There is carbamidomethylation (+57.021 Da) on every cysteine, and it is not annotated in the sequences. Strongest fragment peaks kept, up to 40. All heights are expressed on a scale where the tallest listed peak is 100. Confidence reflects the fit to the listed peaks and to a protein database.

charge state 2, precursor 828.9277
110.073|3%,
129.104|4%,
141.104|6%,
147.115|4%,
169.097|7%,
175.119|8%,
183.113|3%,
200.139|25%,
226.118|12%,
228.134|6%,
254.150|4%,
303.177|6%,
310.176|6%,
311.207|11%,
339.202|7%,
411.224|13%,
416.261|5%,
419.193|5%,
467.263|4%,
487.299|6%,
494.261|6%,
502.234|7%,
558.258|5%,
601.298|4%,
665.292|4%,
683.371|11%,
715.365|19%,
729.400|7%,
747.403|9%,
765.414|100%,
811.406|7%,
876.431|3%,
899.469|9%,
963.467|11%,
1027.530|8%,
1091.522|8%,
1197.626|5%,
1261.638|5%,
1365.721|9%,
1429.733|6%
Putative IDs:
* NIPAGLQSM(ox)NQALQR 99%
Mods: oxidation on M9
Molecular formula: C68H117N23O23S
Calculated mass: 1655.8413 Da
Bonds covered: 10 of 14
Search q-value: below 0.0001
From protein: Rab-like protein 6 (RABL6, Q3YEC7)
Observed mass: 1655.841 Da
Residues the ladder does not order: N1-I2, P3-A4, G5-L6, N10-Q11
Marked peaks: 175.12 [y1], 303.18 [y2], 416.26 [y3], 487.30 [y4], 729.40 [y6], 876.43 [y7], 963.47 [y8], 1091.52 [y9], 1261.64 [y11], 1429.73 [y13], 715.37 [y13 2+], 228.13 [b2], 899.47 [y8-CH4SO], 1027.53 [y9-CH4SO], 1197.63 [y11-CH4SO], 1365.72 [y13-CH4SO], 200.14 [a2], 226.12 [internal PAG], 339.20 [internal IPAG], 467.26 [internal PAGLQ]

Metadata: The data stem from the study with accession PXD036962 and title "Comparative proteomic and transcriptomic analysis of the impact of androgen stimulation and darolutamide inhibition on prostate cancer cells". The sample under study is from Homo sapiens. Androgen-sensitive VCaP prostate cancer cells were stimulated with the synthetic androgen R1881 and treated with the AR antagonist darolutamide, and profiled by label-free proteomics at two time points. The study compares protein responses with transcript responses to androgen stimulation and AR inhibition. Sample details: strain: VCaP; material: prostate cancer cell line. Enzyme used for proteolysis: trypsin. Spectra were recorded on Q Exactive Plus using HCD fragmentation.